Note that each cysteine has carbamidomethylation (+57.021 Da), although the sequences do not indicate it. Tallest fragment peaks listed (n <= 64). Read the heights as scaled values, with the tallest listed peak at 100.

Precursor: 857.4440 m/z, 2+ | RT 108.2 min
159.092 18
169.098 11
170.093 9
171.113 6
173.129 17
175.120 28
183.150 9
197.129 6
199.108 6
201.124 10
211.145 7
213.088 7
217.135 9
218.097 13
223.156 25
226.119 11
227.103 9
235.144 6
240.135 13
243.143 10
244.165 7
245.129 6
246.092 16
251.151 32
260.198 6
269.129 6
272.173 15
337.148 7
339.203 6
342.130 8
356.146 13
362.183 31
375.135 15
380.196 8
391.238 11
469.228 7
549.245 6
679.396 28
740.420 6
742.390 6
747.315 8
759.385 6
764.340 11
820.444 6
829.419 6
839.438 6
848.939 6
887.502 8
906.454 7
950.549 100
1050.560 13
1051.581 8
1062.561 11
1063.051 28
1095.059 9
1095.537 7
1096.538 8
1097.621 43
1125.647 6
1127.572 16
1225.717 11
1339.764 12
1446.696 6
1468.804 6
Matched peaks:
mz,ion
175.120,y1 +R
740.420,y6
950.549,y8 +PL
1097.621,y9 +F
1225.717,y10 +K
1339.764,y11 +N
1468.804,y12 +E
246.092,b2 +NM
375.135,b3 +E
764.340,b6 +NKF
747.315,b6-NH3
218.097,a2
848.939,parent-NH3^2
Top candidate: NMENKFPLFTAVFR [very high]
Elemental formula: C80H120N20O20S
Calculated monoisotopic mass: 1712.8708 Da
Explained intensity: 34%
Cleavages seen: 7 of 13
Precursor neutral mass: 1712.873 Da
Order taken from the database: N1-M2, P7-L8, F9-F13

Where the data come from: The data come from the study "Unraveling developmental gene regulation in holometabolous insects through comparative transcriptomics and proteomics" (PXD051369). The sample derives from Bombyx mori. Recorded for this sample: material: whole animal; time: pupa, day 3 post-pupation; stage: pupa. Proteins were proteolysed with trypsin. Spectra were acquired by HCD fragmentation; the instrument was Orbitrap Exploris 480.